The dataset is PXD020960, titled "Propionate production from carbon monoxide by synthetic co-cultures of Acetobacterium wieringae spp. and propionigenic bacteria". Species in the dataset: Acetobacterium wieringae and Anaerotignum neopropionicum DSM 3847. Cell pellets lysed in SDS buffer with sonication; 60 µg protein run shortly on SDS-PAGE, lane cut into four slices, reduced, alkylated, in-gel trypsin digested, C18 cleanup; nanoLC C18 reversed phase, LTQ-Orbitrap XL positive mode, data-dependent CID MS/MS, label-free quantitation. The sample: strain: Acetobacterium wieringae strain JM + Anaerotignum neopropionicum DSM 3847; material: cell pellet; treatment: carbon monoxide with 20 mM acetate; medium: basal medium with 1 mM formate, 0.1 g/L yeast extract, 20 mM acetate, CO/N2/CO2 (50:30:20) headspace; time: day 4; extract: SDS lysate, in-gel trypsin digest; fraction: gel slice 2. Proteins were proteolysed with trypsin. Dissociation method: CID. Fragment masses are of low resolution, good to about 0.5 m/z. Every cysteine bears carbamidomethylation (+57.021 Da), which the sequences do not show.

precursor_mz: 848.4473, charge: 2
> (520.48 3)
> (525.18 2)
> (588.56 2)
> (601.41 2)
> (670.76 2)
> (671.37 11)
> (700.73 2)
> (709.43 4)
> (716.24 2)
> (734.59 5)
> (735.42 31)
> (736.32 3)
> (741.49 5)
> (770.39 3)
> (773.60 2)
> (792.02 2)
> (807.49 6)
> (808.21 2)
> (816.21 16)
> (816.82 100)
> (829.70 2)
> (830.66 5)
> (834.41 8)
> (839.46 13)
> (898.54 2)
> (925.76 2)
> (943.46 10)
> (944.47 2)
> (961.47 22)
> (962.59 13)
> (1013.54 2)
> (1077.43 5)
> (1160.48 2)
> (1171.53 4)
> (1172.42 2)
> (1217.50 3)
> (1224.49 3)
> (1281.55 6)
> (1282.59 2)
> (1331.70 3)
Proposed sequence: LTSLGFDKVPICM(ox)AK 0.99
Modifications: oxidation on M13
Calculated mass: 1694.8736 Da
Precursor error: +3.8 ppm
Share of listed intensity explained: 38%
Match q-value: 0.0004
Observed mass: 1694.880 Da
Assigned peaks:
525.18  y4
735.42  y6
736.32  y6 M+1
741.49  y13 2+
834.41  y7
839.46  p-H2O 2+
943.46  b9-H2O
961.47  b9
1077.43  y9
1171.53  b11
1172.42  b11 M+1
1224.49  y10
1281.55  y11
1282.59  y11 M+1
1331.70  b12